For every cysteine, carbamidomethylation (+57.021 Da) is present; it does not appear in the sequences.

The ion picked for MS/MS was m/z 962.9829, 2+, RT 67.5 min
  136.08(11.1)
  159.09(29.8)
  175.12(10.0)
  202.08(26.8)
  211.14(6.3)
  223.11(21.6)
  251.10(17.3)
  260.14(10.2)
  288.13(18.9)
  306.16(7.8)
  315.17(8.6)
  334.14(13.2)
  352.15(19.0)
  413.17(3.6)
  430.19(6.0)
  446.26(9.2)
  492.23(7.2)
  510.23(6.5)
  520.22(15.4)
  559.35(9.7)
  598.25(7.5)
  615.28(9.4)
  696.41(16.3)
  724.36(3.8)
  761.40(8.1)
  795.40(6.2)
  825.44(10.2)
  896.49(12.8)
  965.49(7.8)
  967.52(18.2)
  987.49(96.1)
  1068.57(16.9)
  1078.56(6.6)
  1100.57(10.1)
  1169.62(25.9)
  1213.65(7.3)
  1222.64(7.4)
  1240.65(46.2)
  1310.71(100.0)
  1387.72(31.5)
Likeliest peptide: SYTWFATTAAEHLGIEK
P(correct): 0.90
Modified residues: none
Formula: C89H129N21O27
Share of listed intensity explained: 51%
Cleavages seen: 12 of 16
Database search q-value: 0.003
Precursor neutral mass: 1923.951 Da
Stretches of unproven order: S1-Y2, G14-K17
Matched peaks:
- 446.26: y4
- 559.35: y5
- 696.41: y6
- 825.44: y7
- 896.49: y8
- 967.52: y9
- 1068.57: y10
- 1169.62: y11
- 1240.65: y12
- 1387.72: y13
- 251.10: b2
- 352.15: b3
- 1222.64: y12-H2O
- 334.14: b3-H2O
- 520.22: b4-H2O
- 223.11: a2
- 260.14: internal TW-CO
- 288.13: internal TW
- 136.08: immonium Y
- 159.09: immonium W
Likely interfering peptide: SNIDGQPLIPESWEAIR (2+), giving y1 175.12, b2 202.08, b3 315.17, b4 430.19, b6 615.28, y6 761.40, y8 987.49, y9 1100.57, y10 1213.65, y11 1310.71

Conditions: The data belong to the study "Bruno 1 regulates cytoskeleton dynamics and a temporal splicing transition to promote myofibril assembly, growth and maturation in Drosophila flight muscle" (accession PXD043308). The sample under study is from Drosophila melanogaster. Sample conditions: material: flight muscle. Enzyme used for proteolysis: trypsin. The mass spectrometer used was Q Exactive HF, with HCD as the fragmentation method.